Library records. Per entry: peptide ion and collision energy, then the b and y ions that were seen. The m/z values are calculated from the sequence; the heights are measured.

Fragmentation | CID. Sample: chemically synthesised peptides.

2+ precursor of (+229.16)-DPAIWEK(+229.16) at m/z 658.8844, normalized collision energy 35
<pre>
345.197, 75 [b1]
376.276, 24 [y1]
442.250, 3 [b2]
486.789, 2 [y6 2+]
505.318, 16 [y2]
513.287, 15 [b3]
626.371, 25 [b4]
691.398, 42 [y3]
804.482, 13 [y4]
812.450, 9 [b5]
875.519, 4 [y5]
941.493, 14 [b6]
972.572, 100 [y6]
</pre>

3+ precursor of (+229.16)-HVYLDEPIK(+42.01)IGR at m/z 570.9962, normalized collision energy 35
<pre>
232.140, 9 [y2]
233.652, 2 [b2 2+]
314.711, 1 [y5 2+]
315.184, 11 [b3 2+]
345.224, 13 [y3]
363.237, 45 [y6 2+]
367.229, 4 [b1]
371.726, 15 [b4 2+]
427.758, 4 [y7 2+]
429.240, 58 [b5 2+]
466.298, 11 [b2]
485.272, 6 [y8 2+]
493.761, 100 [b6 2+]
515.330, 18 [y4]
541.814, 5 [y9 2+]
542.287, 22 [b7 2+]
598.829, 6 [b8 2+]
623.346, 3 [y10 2+]
628.414, 11 [y5]
629.361, 23 [b3]
683.882, 25 [b9 2+]
725.467, 60 [y6]
740.424, 12 [b10 2+]
742.445, 19 [b4]
768.935, 3 [b11 2+]
854.509, 9 [y7]
857.472, 7 [b5]
969.536, 9 [y8]
986.514, 22 [b6]
1082.620, 2 [y9]
1083.567, 2 [b7]
1196.651, 1 [b8]
</pre>

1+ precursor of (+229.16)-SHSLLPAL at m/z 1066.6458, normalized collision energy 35
<pre>
454.261, 2 [b2]
541.293, 7 [b3]
654.377, 32 [b4]
750.451, 2 [y7]
767.461, 100 [b5]
864.514, 2 [b6]
935.551, 16 [b7]
</pre>